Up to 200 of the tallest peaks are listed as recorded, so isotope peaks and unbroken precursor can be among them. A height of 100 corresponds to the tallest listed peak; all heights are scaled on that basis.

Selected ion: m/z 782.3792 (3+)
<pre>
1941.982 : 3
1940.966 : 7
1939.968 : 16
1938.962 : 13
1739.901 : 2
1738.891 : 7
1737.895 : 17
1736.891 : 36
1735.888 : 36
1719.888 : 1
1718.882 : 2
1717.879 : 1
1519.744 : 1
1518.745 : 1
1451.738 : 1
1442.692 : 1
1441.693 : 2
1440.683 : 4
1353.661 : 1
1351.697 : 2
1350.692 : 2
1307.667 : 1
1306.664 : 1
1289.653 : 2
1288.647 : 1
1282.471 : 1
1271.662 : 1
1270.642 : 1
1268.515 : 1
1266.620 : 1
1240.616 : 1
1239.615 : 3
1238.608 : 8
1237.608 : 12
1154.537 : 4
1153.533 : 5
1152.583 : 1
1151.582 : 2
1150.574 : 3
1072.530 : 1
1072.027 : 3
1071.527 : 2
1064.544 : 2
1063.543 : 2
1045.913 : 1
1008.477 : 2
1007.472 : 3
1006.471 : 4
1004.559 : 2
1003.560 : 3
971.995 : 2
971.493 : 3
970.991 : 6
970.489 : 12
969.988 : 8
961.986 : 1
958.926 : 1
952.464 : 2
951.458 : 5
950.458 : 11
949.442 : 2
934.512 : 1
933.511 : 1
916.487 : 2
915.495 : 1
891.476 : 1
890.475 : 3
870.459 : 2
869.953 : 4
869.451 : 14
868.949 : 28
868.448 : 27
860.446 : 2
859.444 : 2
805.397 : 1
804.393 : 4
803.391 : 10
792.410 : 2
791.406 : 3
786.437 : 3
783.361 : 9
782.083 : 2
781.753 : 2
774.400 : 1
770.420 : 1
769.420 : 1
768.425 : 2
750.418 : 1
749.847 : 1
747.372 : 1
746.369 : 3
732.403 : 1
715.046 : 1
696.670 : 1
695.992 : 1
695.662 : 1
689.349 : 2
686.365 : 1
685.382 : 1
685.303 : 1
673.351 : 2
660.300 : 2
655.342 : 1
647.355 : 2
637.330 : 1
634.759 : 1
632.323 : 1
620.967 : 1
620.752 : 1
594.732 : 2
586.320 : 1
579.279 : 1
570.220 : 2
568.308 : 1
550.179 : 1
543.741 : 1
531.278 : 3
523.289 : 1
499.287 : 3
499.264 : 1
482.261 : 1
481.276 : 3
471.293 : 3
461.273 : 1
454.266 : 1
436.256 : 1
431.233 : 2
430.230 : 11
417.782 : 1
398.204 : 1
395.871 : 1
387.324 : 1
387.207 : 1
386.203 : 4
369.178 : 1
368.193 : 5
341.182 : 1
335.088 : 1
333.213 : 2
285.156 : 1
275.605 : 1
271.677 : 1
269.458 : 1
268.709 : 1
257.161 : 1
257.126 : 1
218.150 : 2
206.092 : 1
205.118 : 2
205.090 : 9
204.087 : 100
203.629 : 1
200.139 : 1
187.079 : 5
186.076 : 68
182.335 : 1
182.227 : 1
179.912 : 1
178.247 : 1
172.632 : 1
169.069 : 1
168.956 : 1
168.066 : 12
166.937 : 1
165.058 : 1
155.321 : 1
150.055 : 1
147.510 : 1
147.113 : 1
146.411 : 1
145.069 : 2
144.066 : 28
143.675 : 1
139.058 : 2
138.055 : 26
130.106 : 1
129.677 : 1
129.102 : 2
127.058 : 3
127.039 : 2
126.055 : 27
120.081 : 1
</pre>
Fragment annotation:
204.09 → oxonium HexNAc
186.08 → oxonium HexNAc-H2O
1735.89 → Y0
1736.89 → Y0 isotope
868.95 → Y0 2+ isotope
144.07 → oxonium HexNAc fragment
868.45 → Y0 2+
138.06 → oxonium HexNAc fragment
1737.90 → Y0 2nd isotope
1939.97 → Y1 isotope
869.45 → Y0 2+ 2nd isotope
1938.96 → Y1
1237.61 → y13
168.07 → oxonium HexNAc-2H2O
970.49 → Y1 2+ isotope
430.23 → y4
950.46 → y10
803.39 → y9
205.09 → oxonium HexNAc isotope
1238.61 → y13 isotope
969.99 → Y1 2+
1940.97 → Y1 2nd isotope
1738.89 → Y0 3rd isotope
970.99 → Y1 2+ 2nd isotope
187.08 → oxonium HexNAc-H2O isotope
951.46 → y10 isotope
368.19 → b4-H2O
804.39 → y9 isotope
386.20 → b4
869.95 → Y0 2+ 3rd isotope
471.29 → a5
499.29 → b5
481.28 → b5-H2O
1150.57 → y12
1941.98 → Y1 3rd isotope
1239.62 → y13 2nd isotope
531.28 → y5
971.49 → Y1 2+ 3rd isotope
786.44 → b8
746.37 → y8
129.10 → y1-H2O
1350.69 → y14
689.35 → y7
431.23 → y4 isotope
145.07 → oxonium HexNAc fragment isotope
218.15 → y2
1063.54 → y11
1351.70 → y14 isotope
139.06 → oxonium HexNAc fragment isotope
768.43 → b8-H2O
1151.58 → y12 isotope
673.35 → b7
952.46 → y10 2nd isotope
1289.65 → b14-H2O isotope
1064.54 → y11 isotope
1306.66 → b14
387.21 → b4 isotope
568.31 → b6-H2O
147.11 → y1
655.34 → b7-H2O
933.51 → b9
1518.75 → b16
1152.58 → y12 2nd isotope
1451.74 → y15
1240.62 → y13 3rd isotope
1519.74 → b16 isotope
257.16 → a3
1288.65 → b14-H2O
747.37 → y8 isotope
285.16 → b3
482.26 → b5-NH3
586.32 → b6
915.50 → b9-H2O
369.18 → b4-NH3
1307.67 → b14 isotope
805.40 → y9 2nd isotope
934.51 → b9 isotope
206.09 → oxonium HexNAc 2nd isotope
200.14 → y2-H2O
169.07 → oxonium HexNAc-2H2O isotope
130.11 → y1-H2O isotope
Top hit: LGNTISSLFGGGTTPDAK + O-linked sugar of composition HexNAc3 (+609.238 Da) (site open) (0.90)
Precursor neutral mass: 2344.116 Da

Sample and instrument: The biological source of the sample is Homo sapiens. Experimental condition: run type: fraction series; strain: N/TERT-1 keratinocytes; material: cells; medium: Keratinocyte Serum-free Medium; extract: Jacalin LWAC O-GalNAc glycopeptide enrichment after neuraminidase; fraction: high pH fraction 4. Peptides were produced with trypsin as the protease. Tandem mass spectra were obtained on Orbitrap Fusion Lumos.